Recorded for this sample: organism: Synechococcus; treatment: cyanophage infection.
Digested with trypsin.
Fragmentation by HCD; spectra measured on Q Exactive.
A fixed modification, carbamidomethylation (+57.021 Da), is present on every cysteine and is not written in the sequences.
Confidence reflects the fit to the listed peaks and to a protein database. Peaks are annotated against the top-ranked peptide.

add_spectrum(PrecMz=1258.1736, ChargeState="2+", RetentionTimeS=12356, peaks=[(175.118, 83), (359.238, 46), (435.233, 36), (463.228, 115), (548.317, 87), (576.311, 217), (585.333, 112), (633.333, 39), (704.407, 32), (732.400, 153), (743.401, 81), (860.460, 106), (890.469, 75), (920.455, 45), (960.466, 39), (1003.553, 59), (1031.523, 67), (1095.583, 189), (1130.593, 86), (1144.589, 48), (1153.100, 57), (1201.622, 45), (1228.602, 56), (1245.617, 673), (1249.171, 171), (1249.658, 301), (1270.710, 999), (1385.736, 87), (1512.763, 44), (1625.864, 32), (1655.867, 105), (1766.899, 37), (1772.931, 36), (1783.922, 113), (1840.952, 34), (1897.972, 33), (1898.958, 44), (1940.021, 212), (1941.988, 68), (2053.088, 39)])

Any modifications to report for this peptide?
Modifications to report: none.

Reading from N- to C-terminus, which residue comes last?
It is arginine (R).

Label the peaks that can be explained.
175.118: y1 | 359.238: y3 | 585.333: y5 | 743.401: y7 | 890.469: y8 | 1003.553: y9 | 1270.710: y12 | 1385.736: y13 | 1655.867: y16 | 1783.922: y17 | 1940.021: y19 | 2053.088: y20 | 1095.583: y21++ | 1153.100: y22++ | 1201.622: y23++ | 463.228: b4 | 576.311: b5 | 633.333: b6 | 732.400: b7 | 860.460: b8 | 1031.523: b10 | 1130.593: b11 | 1245.617: b12 | 1512.763: b15 | 1625.864: b16 | 1772.931: b17 | 1766.899: y17-NH3 | 1144.589: y22-NH3++ | 435.233: a4 | 548.317: a5 | 704.407: a7 | 1249.658: precursor-NH3++

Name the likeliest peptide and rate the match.
LPDHIGVQGNVDPGLLFGTPEAIR (90%)

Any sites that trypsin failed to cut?
None were missed.